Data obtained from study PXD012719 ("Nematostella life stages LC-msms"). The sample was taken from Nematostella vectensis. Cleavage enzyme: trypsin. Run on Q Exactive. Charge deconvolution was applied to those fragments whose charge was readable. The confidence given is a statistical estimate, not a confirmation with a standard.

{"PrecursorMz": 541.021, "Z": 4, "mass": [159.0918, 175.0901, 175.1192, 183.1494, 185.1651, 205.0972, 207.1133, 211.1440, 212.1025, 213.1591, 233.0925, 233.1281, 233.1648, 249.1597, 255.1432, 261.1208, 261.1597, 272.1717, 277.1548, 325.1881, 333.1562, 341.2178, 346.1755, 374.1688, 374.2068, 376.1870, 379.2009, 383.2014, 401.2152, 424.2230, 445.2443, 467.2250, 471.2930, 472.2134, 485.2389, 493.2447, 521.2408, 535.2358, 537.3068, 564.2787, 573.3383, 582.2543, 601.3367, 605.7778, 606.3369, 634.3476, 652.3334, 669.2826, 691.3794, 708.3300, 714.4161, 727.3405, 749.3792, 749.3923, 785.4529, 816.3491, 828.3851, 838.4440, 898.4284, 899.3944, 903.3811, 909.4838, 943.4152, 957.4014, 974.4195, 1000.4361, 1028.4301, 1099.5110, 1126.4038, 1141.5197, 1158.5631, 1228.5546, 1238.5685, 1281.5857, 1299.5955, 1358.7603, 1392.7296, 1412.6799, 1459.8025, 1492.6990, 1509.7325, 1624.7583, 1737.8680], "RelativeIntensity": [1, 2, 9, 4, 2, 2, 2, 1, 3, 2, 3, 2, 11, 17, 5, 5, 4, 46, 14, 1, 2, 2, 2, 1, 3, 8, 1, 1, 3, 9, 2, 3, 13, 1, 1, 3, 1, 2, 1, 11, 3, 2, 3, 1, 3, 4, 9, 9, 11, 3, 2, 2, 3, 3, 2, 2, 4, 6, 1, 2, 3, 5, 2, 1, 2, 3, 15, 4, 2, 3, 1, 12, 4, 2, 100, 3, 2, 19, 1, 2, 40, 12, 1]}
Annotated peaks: 175.1192 [y1] | 272.1717 [y2] | 401.2152 [y3] | 564.2787 [y4] | 727.3405 [y5] | 828.3851 [y6] | 943.4152 [y7] | 472.2134 [y7²⁺] | 1099.5110 [y8] | 1228.5546 [y9] | 1299.5955 [y10] | 1412.6799 [y11] | 1509.7325 [y12] | 1624.7583 [y13] | 277.1548 [b2] | 424.2230 [b3] | 537.3068 [b4] | 652.3334 [b5] | 749.3923 [b6] | 255.1432 [y2-NH3] | 383.2014 [y3-H2O] | 605.7778 [y9-H2O²⁺] | 1281.5857 [y10-H2O] | 1492.6990 [y12-NH3] | 249.1597 [a2] | 183.1494 [internal PL-CO] | 211.1440 [internal PL] | 233.1648 [internal LF-CO] | 261.1597 [internal LF] | 376.1870 [internal FID]
Match: YLFIDPLAERDTYYEPR
Confidence: 99%
Modifications: none | Bond coverage: 15 of 16 | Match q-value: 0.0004 | Order taken from the database: Y1-L2